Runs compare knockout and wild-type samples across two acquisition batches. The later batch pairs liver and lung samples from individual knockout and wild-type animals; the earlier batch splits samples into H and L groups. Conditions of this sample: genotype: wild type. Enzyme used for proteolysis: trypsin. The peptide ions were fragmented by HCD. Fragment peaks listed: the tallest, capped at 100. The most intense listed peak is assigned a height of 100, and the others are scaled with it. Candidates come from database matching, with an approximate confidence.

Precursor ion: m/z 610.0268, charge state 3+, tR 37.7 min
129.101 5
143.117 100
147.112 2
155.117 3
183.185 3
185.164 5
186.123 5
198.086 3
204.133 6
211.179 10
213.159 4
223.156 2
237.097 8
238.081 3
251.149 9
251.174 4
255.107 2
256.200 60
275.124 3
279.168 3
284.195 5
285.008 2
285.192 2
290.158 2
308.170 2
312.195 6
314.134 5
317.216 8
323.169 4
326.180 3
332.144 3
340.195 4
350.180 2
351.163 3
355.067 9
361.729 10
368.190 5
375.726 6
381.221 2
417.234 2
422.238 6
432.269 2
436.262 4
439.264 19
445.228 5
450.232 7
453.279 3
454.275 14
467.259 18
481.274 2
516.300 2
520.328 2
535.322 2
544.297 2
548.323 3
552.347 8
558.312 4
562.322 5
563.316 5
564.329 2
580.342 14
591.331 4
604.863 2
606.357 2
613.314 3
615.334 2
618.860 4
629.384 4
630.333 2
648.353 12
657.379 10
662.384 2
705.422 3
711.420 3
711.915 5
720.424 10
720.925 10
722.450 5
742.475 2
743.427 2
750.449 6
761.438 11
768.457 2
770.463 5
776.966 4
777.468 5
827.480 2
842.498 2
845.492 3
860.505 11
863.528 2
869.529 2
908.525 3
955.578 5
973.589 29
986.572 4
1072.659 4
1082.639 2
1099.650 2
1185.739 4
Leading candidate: unknown
Precursor neutral mass: 1827.059 Da